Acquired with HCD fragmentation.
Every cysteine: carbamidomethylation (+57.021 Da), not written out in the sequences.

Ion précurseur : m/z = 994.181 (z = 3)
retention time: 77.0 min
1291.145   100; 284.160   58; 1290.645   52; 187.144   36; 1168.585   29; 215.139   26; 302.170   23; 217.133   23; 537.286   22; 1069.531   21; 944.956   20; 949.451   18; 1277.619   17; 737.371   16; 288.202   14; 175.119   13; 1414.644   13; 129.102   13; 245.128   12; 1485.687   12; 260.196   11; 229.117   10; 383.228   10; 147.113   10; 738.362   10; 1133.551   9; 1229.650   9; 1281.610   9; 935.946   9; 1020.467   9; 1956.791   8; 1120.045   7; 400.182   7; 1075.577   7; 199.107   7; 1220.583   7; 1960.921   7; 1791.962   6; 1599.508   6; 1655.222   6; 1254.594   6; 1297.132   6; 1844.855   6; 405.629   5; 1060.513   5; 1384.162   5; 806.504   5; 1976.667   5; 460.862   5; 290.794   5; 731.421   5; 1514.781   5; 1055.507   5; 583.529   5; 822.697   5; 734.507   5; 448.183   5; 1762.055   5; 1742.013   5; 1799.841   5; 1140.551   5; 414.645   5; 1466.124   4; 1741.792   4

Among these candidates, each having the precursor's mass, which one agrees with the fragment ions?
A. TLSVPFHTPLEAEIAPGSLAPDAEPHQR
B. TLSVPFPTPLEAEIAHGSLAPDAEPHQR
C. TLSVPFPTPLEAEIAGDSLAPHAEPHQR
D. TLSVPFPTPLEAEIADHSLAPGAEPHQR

(B)
The b and y ions that match come to 12 for A, 14 for B, 9 for C and 10 for D.

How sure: 0.99
Ions assigned: 175.119 y1 | 537.286 y4 | 737.371 y6 | 949.451 y8 | 1020.467 y9 | 1133.551 y10 | 1220.583 y11 | 1277.619 y12 | 1069.531 y20(2+) | 1120.045 y21(2+) | 1168.585 y22(2+) | 1290.645 y24(2+) | 215.139 b2 | 302.170 b3 | 1060.513 y20-H2O(2+) | 284.160 b3-H2O | 383.228 b4-H2O | 187.144 a2 | 199.107 int. PT | 217.133 int. PF-CO | 245.128 int. PF | 1291.145 y24(2+) iso1